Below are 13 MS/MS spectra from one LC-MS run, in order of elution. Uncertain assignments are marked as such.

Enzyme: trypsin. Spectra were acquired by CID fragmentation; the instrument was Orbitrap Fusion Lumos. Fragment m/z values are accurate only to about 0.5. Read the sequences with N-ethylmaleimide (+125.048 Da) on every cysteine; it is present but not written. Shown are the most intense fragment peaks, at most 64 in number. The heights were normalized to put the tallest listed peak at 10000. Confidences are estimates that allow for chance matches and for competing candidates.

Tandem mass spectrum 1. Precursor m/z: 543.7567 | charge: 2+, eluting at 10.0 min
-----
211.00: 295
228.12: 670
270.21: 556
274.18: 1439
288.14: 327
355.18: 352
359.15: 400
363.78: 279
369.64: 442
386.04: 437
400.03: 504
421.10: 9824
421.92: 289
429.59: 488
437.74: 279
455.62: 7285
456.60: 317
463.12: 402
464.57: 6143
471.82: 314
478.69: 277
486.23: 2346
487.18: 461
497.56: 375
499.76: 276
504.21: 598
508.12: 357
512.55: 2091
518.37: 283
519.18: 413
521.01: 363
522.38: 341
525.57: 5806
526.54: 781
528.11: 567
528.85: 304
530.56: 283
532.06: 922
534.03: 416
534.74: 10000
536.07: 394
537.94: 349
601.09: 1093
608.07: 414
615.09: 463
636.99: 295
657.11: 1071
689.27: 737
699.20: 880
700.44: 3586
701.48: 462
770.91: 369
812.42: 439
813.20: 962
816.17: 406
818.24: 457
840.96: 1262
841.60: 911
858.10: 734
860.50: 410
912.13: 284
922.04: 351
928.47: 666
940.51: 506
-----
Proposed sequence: GTSPEEPDVR (tentative)
Interpreted peaks: 274.18 y2; 486.23 y4; 841.60 y7; 421.10 y7(2+); 928.47 y8; 464.57 y8(2+); 601.09 b6; 813.20 b8; 228.12 b3-18; 534.74 p-18(2+); 487.18 y4 13C

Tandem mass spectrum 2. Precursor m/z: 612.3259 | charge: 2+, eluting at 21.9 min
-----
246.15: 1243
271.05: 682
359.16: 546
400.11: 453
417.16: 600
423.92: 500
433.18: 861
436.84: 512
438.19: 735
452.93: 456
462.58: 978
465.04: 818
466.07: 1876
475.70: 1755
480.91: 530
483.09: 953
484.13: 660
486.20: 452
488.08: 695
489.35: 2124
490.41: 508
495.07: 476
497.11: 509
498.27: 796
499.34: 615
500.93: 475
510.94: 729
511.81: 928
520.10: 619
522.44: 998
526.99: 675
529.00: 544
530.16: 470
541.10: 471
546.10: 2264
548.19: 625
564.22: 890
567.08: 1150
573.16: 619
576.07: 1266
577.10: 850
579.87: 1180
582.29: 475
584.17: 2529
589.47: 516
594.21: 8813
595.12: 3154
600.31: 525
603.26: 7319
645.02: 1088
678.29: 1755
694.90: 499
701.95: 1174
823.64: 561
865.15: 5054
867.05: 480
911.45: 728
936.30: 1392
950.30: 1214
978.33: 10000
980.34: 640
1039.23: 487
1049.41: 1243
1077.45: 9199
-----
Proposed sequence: MREEVGYLVK (confident)
Molecular formula: C54H90N14O16S; Error: -0.6 ppm; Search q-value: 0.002
Interpreted peaks: 246.15 y2; 359.16 y3; 522.44 y4; 678.29 y6; 936.30 y8; 417.16 b3; 546.10 b4; 645.02 b5; 701.95 b6; 865.15 b7; 433.18 b7(2+); 978.33 b8; 1077.45 b9; 271.05 b2-17; 400.11 b3-17; 529.00 b4-17; 1049.41 a9; 603.26 p-18(2+)

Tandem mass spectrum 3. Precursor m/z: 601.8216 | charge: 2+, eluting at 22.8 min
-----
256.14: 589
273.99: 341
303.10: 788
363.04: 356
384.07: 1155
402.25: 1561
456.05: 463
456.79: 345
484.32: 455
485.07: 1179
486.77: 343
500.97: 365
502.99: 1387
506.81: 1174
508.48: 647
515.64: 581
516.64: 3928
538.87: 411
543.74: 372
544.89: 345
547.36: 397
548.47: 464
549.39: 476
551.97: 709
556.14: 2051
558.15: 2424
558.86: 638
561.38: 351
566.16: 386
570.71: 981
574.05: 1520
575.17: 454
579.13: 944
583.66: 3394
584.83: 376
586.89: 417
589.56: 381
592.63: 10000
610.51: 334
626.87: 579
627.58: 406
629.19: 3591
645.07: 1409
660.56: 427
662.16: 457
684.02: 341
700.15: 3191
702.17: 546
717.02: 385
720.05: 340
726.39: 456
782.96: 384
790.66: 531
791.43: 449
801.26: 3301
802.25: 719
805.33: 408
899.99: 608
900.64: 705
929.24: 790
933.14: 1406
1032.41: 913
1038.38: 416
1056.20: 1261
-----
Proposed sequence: no reliable match

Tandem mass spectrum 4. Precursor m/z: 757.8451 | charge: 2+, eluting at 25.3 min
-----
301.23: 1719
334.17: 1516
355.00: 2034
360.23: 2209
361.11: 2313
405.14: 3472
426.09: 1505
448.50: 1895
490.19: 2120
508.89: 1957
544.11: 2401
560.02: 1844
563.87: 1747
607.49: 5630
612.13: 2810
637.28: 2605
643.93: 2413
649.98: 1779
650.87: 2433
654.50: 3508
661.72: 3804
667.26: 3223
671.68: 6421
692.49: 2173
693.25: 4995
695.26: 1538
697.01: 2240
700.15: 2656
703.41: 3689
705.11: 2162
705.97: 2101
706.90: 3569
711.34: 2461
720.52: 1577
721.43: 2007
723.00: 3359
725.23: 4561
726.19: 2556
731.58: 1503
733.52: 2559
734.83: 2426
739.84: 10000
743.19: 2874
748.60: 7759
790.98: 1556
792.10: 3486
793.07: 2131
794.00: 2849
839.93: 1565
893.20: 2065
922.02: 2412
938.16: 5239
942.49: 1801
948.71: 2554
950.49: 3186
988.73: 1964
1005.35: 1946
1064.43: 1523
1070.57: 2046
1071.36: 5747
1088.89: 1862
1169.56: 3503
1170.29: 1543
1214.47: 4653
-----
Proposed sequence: unassigned

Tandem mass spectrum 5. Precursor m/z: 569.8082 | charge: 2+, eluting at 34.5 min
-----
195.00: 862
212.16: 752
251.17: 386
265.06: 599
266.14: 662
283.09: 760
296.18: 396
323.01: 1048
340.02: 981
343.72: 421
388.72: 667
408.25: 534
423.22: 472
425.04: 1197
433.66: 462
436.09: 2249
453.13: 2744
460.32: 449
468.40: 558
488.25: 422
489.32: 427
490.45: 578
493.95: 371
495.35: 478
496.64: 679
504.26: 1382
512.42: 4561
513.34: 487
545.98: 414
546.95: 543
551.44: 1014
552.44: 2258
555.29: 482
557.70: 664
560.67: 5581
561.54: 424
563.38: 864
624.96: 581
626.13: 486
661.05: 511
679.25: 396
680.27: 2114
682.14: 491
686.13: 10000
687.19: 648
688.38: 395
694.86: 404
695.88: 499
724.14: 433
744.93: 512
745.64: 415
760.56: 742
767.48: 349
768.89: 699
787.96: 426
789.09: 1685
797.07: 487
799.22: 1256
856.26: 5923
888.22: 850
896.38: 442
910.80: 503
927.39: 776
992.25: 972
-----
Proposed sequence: NPAGIPEALEK (fairly confident)
Molecular formula: C50H83N13O17; Error: -1.0 ppm; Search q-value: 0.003
Interpreted peaks: 460.32 y4; 686.13 y6; 799.22 y7; 856.26 y8; 927.39 y9; 512.42 y10(2+); 212.16 b2; 283.09 b3; 340.02 b4; 453.13 b5; 679.25 b7; 992.25 b10; 195.00 b2-17; 265.06 b3-18; 323.01 b4-17; 436.09 b5-17; 425.04 a5; 560.67 p-18(2+); 687.19 y6 13C

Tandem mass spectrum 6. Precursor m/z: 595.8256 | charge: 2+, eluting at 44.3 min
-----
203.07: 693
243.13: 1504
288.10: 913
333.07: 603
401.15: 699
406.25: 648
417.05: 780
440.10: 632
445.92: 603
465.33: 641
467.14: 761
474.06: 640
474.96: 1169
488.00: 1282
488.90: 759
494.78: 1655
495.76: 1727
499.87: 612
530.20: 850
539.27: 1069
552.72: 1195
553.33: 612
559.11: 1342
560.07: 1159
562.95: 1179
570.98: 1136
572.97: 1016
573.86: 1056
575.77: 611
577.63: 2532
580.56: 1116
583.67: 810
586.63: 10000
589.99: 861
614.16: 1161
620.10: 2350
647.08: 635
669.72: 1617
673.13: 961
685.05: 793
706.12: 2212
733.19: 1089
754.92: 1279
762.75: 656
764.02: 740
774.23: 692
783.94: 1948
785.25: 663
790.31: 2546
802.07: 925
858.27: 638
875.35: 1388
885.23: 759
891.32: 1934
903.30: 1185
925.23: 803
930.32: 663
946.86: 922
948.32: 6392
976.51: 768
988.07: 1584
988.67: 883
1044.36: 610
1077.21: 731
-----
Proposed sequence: IEGTGLGMAITK (fairly confident)
Molecular formula: C51H91N13O17S; Error: -0.8 ppm; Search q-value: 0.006
Interpreted peaks: 562.95 y5; 620.10 y6; 733.19 y7; 790.31 y8; 891.32 y9; 948.32 y10; 1077.21 y11; 539.27 y11(2+); 243.13 b2; 401.15 b4; 570.98 b6; 1044.36 b11; 930.32 y10-18; 440.10 b5-18; 925.23 b10-18; 586.63 p-18(2+)

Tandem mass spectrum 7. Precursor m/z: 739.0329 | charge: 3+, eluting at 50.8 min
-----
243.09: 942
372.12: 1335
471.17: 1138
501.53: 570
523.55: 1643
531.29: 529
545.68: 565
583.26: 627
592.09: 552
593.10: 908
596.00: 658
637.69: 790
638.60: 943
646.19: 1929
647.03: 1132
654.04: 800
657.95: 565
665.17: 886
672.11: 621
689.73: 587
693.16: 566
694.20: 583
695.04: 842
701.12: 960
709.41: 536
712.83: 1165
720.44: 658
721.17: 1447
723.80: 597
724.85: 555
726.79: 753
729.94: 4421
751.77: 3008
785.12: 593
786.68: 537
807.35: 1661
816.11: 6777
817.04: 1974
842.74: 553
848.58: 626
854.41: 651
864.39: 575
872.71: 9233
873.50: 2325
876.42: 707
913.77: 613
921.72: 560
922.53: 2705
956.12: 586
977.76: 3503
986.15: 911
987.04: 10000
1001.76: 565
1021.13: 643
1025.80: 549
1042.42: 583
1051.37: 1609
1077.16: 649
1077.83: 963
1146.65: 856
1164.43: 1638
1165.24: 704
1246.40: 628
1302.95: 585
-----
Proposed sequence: IEEVIENTQIREDDLENR (confident)
Molecular formula: C91H151N27O37; Error: +0.2 ppm; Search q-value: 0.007
Interpreted peaks: 531.29 y4; 646.19 y5; 523.55 y8(2+); 695.04 y11(2+); 751.77 y12(2+); 816.11 y13(2+); 872.71 y14(2+); 922.53 y15(2+); 987.04 y16(2+); 1051.37 y17(2+); 243.09 b2; 372.12 b3; 471.17 b4; 1021.13 b17(2+); 807.35 y13-18(2+)

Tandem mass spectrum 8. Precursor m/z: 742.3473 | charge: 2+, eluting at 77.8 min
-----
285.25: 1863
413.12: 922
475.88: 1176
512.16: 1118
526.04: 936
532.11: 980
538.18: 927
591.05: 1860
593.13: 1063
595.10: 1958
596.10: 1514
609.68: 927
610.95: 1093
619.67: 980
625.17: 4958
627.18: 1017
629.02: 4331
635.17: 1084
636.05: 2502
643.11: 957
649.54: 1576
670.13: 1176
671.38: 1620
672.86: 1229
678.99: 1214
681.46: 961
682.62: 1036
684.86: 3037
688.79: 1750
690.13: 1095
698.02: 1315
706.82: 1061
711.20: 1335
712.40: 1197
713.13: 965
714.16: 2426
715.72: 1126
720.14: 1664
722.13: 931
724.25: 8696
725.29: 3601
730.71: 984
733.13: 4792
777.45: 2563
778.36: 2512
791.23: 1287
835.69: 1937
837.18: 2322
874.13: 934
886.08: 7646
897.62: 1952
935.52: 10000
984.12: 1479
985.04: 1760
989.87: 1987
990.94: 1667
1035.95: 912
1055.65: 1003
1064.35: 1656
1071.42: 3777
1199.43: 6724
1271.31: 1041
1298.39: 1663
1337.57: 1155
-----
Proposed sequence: NAVQSFVFDTCK (fairly confident)
Molecular formula: C66H98N16O21S; Error: -0.9 ppm; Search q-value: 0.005
Interpreted peaks: 475.88 y3; 591.05 y4; 837.18 y6; 1071.42 y8; 1199.43 y9; 1298.39 y10; 285.25 b3; 413.12 b4; 1337.57 b11; 720.14 y5-18; 733.13 p-18(2+)

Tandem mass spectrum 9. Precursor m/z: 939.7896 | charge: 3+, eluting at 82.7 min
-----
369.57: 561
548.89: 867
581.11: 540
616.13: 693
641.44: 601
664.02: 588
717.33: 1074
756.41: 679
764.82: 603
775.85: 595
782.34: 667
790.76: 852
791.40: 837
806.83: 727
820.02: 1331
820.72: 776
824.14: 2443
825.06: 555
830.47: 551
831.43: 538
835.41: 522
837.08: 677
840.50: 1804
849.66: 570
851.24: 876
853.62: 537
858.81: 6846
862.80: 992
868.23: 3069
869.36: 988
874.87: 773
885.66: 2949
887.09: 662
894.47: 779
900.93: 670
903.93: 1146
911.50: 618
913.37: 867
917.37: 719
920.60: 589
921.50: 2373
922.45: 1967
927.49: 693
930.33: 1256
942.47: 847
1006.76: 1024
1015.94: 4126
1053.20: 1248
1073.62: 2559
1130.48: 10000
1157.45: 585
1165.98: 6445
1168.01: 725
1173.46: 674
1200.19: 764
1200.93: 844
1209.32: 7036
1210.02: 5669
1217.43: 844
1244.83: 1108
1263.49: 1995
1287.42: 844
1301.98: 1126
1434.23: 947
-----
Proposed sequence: VDGGASANDFLMQTQADLSSAPVNRPR (confident)
Molecular formula: C117H189N37O42S; Error: -1.5 ppm; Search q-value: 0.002
Interpreted peaks: 641.44 y5; 548.89 y10(2+); 756.41 y14(2+); 820.72 y15(2+); 942.47 y17(2+); 1015.94 y18(2+); 1073.62 y19(2+); 1130.48 y20(2+); 1165.98 y21(2+); 1209.32 y22(2+); 1301.98 y25(2+); 791.40 y7-18; 917.37 b10-17

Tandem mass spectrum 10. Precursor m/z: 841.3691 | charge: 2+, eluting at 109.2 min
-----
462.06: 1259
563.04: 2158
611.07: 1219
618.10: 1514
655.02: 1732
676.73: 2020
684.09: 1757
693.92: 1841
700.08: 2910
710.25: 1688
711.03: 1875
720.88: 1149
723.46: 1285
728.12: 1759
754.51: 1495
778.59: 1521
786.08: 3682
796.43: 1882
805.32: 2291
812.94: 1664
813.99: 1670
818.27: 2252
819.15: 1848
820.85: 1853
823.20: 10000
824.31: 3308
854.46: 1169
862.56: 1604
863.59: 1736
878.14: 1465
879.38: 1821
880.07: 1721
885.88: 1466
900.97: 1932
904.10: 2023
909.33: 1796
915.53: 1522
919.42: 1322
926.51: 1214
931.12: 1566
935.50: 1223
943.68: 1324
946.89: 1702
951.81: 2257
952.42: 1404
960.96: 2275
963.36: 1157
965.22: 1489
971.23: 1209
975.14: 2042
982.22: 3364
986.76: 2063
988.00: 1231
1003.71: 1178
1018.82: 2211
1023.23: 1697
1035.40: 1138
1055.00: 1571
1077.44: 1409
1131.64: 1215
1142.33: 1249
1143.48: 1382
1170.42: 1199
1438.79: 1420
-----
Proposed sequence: unknown

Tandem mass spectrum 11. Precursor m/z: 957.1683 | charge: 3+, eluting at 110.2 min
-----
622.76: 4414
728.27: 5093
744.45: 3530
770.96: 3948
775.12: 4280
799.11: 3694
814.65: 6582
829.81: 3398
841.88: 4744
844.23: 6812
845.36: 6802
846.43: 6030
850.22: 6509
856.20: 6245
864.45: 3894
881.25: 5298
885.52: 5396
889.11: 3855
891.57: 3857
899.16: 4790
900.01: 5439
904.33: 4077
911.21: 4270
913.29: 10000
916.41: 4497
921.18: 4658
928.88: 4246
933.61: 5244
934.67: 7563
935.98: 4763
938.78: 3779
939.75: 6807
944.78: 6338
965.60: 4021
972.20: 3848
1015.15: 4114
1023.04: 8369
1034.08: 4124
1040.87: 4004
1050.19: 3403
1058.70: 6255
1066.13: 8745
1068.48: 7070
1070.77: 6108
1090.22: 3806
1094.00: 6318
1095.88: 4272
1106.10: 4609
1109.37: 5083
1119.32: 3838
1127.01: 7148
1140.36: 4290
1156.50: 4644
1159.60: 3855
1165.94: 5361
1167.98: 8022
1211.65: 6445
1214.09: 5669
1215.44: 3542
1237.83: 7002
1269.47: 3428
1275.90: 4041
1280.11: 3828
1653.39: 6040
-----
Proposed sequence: no peptide assigned

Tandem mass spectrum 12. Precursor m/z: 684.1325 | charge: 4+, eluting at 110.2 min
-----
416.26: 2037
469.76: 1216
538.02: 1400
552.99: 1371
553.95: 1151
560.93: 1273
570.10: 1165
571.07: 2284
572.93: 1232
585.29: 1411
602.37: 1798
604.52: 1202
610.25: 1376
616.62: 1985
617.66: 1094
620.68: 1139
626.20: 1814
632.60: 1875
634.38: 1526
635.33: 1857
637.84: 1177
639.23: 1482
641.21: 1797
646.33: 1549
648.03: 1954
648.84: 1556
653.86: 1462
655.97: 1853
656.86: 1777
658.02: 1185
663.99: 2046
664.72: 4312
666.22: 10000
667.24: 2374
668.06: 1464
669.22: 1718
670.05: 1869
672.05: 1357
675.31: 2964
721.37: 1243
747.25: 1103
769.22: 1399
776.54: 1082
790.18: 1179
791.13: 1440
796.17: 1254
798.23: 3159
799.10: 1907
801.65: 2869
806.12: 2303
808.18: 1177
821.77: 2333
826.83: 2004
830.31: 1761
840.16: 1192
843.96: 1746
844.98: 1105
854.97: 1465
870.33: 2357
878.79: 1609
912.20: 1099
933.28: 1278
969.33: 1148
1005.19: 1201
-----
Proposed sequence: no reliable match

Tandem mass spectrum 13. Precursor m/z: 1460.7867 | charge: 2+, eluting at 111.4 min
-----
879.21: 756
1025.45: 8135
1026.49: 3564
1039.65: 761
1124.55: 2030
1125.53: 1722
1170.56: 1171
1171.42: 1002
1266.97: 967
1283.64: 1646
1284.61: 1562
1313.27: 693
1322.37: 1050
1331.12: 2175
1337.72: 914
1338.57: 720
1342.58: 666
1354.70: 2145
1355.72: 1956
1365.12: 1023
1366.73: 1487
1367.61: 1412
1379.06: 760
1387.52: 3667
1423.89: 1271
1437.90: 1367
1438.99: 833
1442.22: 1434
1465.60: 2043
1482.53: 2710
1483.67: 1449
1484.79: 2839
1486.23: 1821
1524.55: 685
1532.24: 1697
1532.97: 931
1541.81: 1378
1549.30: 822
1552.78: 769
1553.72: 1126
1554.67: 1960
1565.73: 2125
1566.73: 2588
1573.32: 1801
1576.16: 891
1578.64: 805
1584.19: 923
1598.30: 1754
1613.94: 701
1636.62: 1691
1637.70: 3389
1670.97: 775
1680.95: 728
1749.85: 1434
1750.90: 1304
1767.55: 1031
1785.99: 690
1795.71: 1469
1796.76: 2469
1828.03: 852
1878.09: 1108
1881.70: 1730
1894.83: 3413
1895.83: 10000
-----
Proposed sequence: not identified